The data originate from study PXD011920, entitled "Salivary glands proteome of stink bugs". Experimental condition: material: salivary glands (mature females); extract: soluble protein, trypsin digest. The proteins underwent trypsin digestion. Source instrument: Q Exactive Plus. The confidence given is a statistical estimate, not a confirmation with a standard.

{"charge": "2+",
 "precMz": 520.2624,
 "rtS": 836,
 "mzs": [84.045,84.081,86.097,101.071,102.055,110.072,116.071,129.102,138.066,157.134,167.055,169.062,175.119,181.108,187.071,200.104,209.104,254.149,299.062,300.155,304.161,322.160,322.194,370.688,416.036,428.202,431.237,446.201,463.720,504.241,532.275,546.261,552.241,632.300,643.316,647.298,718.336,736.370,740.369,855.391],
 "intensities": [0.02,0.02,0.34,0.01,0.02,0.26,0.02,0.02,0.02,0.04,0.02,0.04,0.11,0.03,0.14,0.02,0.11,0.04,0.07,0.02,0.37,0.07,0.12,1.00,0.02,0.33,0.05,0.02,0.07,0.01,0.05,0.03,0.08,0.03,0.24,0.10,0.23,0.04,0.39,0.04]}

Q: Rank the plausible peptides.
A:
1) LAHADLDER (99%)

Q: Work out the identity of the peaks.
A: 175.119 -> y1, 304.161 -> y2, 532.275 -> y4, 647.298 -> y5, 718.336 -> y6, 855.391 -> y7, 428.202 -> y7++, 463.720 -> y8++, 736.370 -> b7, 157.134 -> a2, 181.108 -> int. AH-CO, 187.071 -> int. AD, 209.104 -> int. AH, 300.155 -> int. ADL, 84.045 -> imm E-H2O, 86.097 -> imm L/I, 102.055 -> imm E, 110.072 -> imm H

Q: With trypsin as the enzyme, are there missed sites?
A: No missed cleavages.